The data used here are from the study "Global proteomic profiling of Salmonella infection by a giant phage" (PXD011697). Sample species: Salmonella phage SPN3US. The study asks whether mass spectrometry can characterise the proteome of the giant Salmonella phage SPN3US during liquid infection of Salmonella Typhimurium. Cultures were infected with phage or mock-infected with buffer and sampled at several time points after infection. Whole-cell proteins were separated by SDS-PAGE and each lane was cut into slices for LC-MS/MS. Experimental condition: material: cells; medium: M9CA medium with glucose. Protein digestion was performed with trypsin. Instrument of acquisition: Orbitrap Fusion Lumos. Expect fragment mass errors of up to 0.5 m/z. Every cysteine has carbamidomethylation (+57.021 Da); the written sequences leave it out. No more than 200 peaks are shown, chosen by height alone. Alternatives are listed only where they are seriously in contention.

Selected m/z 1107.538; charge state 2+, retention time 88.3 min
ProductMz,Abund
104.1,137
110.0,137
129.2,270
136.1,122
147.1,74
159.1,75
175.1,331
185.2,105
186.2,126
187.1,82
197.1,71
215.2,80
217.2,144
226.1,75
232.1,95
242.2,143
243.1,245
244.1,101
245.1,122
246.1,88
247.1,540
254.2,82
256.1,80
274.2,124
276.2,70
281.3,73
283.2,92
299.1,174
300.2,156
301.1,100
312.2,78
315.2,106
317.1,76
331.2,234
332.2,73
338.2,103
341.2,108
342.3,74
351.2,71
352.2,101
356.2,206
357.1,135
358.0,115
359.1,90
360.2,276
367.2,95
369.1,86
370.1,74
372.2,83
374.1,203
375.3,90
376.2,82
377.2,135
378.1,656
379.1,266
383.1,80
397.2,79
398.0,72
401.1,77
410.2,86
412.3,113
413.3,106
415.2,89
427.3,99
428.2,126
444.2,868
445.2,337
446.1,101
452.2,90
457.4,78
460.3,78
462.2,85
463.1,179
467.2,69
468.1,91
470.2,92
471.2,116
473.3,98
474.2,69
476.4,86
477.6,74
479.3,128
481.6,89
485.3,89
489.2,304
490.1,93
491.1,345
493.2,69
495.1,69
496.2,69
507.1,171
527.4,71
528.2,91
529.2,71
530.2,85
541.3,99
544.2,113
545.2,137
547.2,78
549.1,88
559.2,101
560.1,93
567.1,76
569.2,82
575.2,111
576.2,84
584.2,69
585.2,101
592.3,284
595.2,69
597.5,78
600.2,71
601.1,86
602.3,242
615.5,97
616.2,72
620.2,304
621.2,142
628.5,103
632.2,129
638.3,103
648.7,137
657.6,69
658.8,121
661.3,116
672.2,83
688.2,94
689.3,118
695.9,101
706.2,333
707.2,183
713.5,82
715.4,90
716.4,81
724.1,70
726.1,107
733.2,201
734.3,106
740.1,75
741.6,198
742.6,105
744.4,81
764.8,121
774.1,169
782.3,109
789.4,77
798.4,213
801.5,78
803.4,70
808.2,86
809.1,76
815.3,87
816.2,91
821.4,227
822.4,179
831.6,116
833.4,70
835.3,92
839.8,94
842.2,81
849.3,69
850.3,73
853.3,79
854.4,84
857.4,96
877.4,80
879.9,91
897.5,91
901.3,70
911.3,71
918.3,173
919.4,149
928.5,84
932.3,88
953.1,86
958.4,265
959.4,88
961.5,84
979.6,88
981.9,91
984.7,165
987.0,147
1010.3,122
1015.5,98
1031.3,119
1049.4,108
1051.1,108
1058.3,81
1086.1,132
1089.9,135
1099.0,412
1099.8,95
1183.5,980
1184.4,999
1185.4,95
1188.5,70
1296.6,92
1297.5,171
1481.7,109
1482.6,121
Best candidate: MDMIELGQLPQHDFDLGVR
Confidence in the match: 99%
Also possible: none
Modifications: none; Monoisotopic mass: 2213.0609 Da; Share of listed intensity explained: 29%; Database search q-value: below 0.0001; Protein's organism: Salmonella phage
Peak labels: 175.1 is y1; 274.2 is y2; 331.2 is y3; 444.2 is y4; 559.2 is y5; 706.2 is y6; 821.4 is y7; 958.4 is y8; 1183.5 is y10; 1296.6 is y11; 1481.7 is y13; 247.1 is b2; 378.1 is b3; 491.1 is b4; 620.2 is b5; 733.2 is b6; 918.3 is b8; 1031.3 is b9; 256.1 is y2-H2O; 803.4 is y7-H2O; 602.3 is b5-H2O; 715.4 is b6-H2O; 901.3 is b8-NH3; 463.1 is a4; 110.0 is Imm-H; 445.2 is y4 13C; 621.2 is b5 13C; 707.2 is y6 13C; 734.3 is b6 13C; 959.4 is y8 13C; 1482.6 is y13 13C